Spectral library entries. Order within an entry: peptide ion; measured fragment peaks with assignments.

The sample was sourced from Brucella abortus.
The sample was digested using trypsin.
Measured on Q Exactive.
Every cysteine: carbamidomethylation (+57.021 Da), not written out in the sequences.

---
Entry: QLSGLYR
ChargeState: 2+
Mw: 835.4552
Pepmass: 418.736
m_z: [120.081, 129.083, 136.076, 141.066, 142.123, 145.062, 149.024, 158.092, 169.135, 175.120, 187.145, 196.145, 197.131, 201.124, 203.122, 206.094, 210.938, 214.155, 224.140, 225.124, 242.151, 258.146, 294.145, 312.158, 321.157, 323.173, 338.183, 347.978, 351.166, 358.723, 359.241, 365.642, 387.653, 396.164, 400.711, 401.231, 409.175, 409.717, 438.234, 451.266, 481.279, 508.288, 577.314, 578.297, 595.321, 606.324, 619.202, 621.323, 658.308, 708.406, 813.409]
height: [2, 12, 13, 5, 1, 2, 27, 4, 2, 24, 2, 45, 40, 2, 7, 2, 8, 15, 11, 8, 2, 3, 5, 2, 11, 2, 27, 1, 3, 1, 3, 3, 9, 2, 7, 3, 1, 28, 3, 15, 2, 38, 3, 5, 100, 5, 2, 2, 2, 10, 2]
label: [null, null, "imm(Y)", null, null, "int(SG)", null, "y1-NH3", null, "y1", null, null, null, "int(LS)", null, null, null, "a2", "b2-H2O", "b2-NH3", "b2", "int(LSG)", null, "b3-NH3", "y2-NH3", null, "y2", null, null, null, null, null, null, null, null, null, null, null, null, "y3", "b5-H2O", "y4", "y5-H2O", "y5-NH3", "y5", null, null, null, null, "y6", null]
Certainty: near certain

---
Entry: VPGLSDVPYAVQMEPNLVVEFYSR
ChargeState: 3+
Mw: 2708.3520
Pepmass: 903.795
m_z: [212.103, 228.134, 383.210, 425.215, 569.293, 572.286, 668.369, 701.328, 800.396, 899.477, 901.458, 928.477, 999.511, 1012.529, 1099.587, 1223.644, 1225.628, 1352.670, 1483.721]
height: [12, 7, 10, 10, 10, 10, 20, 11, 38, 22, 9, 12, 53, 9, 9, 100, 15, 26, 11]
label: ["int(PN)", "int(VQ)", null, "y3", "b6", "y4", "b7", "y5", "y6", "y7", null, "b9", "b10", "y8", null, "y10", null, "y11", "y12"]
Certainty: near certain

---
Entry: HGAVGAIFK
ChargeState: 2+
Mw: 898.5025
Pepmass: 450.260
m_z: [120.081, 129.103, 130.087, 138.067, 147.113, 167.093, 185.131, 195.089, 212.709, 228.134, 242.151, 248.116, 257.125, 266.126, 276.171, 294.180, 299.172, 328.198, 337.198, 356.194, 365.193, 394.182, 404.202, 407.266, 422.216, 424.257, 441.280, 448.231, 465.257, 469.278, 475.242, 493.253, 507.268, 535.319, 561.313, 578.342, 588.329, 601.256, 606.337, 634.397, 672.295, 705.430, 715.304, 725.407, 753.402, 762.452]
height: [84, 58, 42, 3, 60, 10, 3, 43, 5, 3, 3, 15, 5, 23, 14, 60, 4, 8, 3, 21, 15, 5, 3, 10, 13, 3, 4, 3, 17, 10, 12, 100, 8, 9, 3, 34, 5, 12, 74, 4, 10, 10, 4, 9, 4, 37]
label: ["imm(F)", "y1-H2O", "y1-NH3", null, "y1", "a2", null, "b2", null, "int(GAV)", "int(GAI)", "b3-H2O", null, "b3", "y2-H2O", "y2", "int(AVGA)", null, "a4", null, "b4", null, "b5-H2O", "y3", "b5", null, null, null, "a6", null, "b6-H2O", "b6", null, null, null, "a7", "b7-H2O", null, "b7", "y6", null, "y7", null, "a8", "b8", "y8"]
Certainty: near certain

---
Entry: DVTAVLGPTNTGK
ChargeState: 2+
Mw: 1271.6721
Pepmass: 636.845
m_z: [129.102, 136.077, 155.081, 173.092, 175.120, 187.108, 215.103, 254.151, 272.162, 298.139, 300.155, 305.182, 316.151, 369.177, 387.188, 391.170, 419.225, 486.251, 591.755, 617.327, 619.323, 656.339, 674.348, 769.423, 787.434, 886.499, 957.537]
height: [8, 8, 5, 9, 14, 41, 28, 7, 18, 46, 5, 6, 21, 54, 47, 5, 7, 6, 6, 34, 19, 10, 100, 5, 65, 21, 6]
label: ["y1-H2O", null, "int(GP)", "int(TA)", null, "a2", "b2", "int(VTA-H2O)", "int(VTA)", "b3-H2O", null, "y3", "b3", "b4-H2O", "b4", null, "y4", "b5", null, "y6", null, "y7-H2O", "y7", "y8-H2O", "y8", "y9", "y10"]
Certainty: near certain

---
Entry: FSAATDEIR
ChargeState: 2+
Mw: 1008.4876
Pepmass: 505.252
m_z: [120.081, 129.103, 131.082, 136.076, 143.082, 149.045, 159.083, 162.091, 167.057, 173.093, 175.120, 189.103, 207.113, 211.305, 217.097, 235.108, 263.139, 264.141, 271.177, 288.174, 299.063, 301.061, 306.119, 343.679, 346.127, 346.974, 379.196, 400.987, 417.200, 418.249, 418.995, 532.275, 633.321, 686.345, 687.339, 704.360, 755.818, 757.385, 758.371, 775.396, 844.411, 862.428, 872.413]
height: [100, 1, 4, 2, 1, 4, 6, 18, 4, 2, 13, 2, 36, 4, 33, 12, 2, 2, 2, 36, 4, 7, 6, 3, 2, 1, 4, 4, 20, 2, 8, 11, 33, 4, 1, 38, 1, 4, 1, 66, 8, 45, 4]
label: ["imm(F)", null, null, null, "int(AA)", null, null, null, null, "int(AT)", "y1", null, "a2", null, "b2-H2O", "b2", null, null, "y2-NH3", null, null, null, null, "y6-H2O++", "int(TDE)", null, "y7-H2O++", null, null, null, null, "y4", "y5", "y6-H2O", null, "y6", null, "y7-H2O", "y7-NH3", "y7", "y8-H2O", "y8", null]
Certainty: near certain

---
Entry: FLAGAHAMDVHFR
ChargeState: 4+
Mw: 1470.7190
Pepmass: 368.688
m_z: [120.081, 129.066, 136.081, 143.082, 149.045, 157.134, 166.062, 167.056, 175.112, 181.109, 185.129, 199.182, 209.106, 211.145, 225.092, 227.176, 228.172, 230.127, 233.165, 237.134, 238.156, 248.114, 253.191, 256.166, 266.125, 279.662, 281.051, 298.214, 299.062, 309.169, 322.188, 324.228, 337.163, 341.255, 380.205, 380.851, 404.530, 408.200, 438.215, 442.220, 455.172, 459.248, 506.744, 534.343, 558.317, 570.773, 583.231, 605.377, 606.292, 654.268, 673.344, 804.387, 875.420]
height: [38, 1, 1, 2, 32, 20, 1, 48, 6, 2, 100, 2, 5, 12, 5, 2, 1, 12, 7, 1, 1, 2, 4, 92, 2, 7, 7, 3, 62, 2, 9, 1, 4, 5, 1, 2, 2, 2, 2, 1, 4, 8, 5, 2, 6, 1, 2, 2, 2, 4, 5, 6, 8]
label: ["imm(F)", null, null, null, null, null, null, null, null, null, null, null, null, null, null, null, null, "y3++", "a2", null, null, null, null, null, "int(GAH)", "y4++", null, null, null, null, "y2", null, "int(AGAH)", null, null, "y10+++", "y11+++", null, "y7++", null, "int(HAMD)", "y3", "y8++", null, "y4", "y10++", null, null, "y11++", null, "y5", "y6", "y7"]
Certainty: near certain